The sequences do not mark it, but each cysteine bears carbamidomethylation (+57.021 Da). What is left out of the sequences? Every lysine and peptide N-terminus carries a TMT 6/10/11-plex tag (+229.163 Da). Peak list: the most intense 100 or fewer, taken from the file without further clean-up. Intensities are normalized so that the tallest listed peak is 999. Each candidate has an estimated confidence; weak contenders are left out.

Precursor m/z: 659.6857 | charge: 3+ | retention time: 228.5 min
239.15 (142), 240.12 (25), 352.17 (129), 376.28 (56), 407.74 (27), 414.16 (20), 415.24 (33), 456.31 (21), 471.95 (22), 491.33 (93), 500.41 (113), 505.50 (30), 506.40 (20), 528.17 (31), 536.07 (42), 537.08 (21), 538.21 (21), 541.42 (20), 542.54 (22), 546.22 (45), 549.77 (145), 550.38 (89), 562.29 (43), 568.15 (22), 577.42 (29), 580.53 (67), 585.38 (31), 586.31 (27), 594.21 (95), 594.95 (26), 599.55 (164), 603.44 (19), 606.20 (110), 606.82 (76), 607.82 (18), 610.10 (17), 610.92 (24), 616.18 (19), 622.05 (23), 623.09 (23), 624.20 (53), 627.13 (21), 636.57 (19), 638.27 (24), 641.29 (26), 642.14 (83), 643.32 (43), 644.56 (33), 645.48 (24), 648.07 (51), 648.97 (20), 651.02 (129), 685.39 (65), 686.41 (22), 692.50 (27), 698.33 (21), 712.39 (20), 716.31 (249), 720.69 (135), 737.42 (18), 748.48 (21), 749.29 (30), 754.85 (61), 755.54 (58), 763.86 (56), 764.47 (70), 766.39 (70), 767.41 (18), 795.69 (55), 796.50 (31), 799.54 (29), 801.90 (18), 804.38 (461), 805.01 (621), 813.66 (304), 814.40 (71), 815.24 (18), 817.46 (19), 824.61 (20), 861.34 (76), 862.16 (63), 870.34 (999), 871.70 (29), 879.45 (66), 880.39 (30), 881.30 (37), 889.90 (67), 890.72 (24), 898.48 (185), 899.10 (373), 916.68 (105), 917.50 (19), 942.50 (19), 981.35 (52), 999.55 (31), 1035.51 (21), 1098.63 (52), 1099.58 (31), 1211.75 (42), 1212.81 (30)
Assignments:
| m/z | ion |
|---|---|
| 239.15 | y2+ |
| 352.17 | y3+ |
| 538.21 | y5+ |
| 766.39 | y7+ |
| 879.45 | y8+ |
| 1035.51 | y10+ |
| 685.39 | b5+ |
| 814.40 | b6+ |
| 999.55 | b8+ |
| 500.41 | b8++ |
| 1098.63 | b9+ |
| 549.77 | b9++ |
| 1211.75 | b10+ |
| 606.20 | b10++ |
| 720.69 | b12++ |
| 813.66 | b14++ |
| 870.34 | b15++ |
| 898.48 | b16++ |
| 491.33 | b8-H2O++ |
| 804.38 | b14-H2O++ |
| 686.41 | b5+ M+1 |
| 767.41 | y7+ M+1 |
| 815.24 | b6+ M+1 |
| 880.39 | y8+ M+1 |
| 1099.58 | b9+ M+1 |
| 1212.81 | b10+ M+1 |
ID: LGDAVEQGVINNSVLGY (confidence 90%)
Precursor error: -3.3 ppm | Share of listed intensity explained: 46% | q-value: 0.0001 | Protein's organism: Rattus norvegicus | Precursor neutral mass: 1976.035 Da | Specificity: one end was not made by the enzyme | Residues whose order the peaks leave open: L1-V5, S13-V14

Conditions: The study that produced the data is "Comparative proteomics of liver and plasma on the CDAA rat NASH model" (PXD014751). Taxonomy: Rattus norvegicus. Experimental condition: strain: Han Wistar (RjHan:WI); time: 12 weeks on diet; diet: CDAA and CSAA animals mixed in one TMT plex. Digestion was done with trypsin. Which instrument and fragmentation? Orbitrap Fusion Lumos and CID. Expect fragment mass errors of up to 0.5 m/z.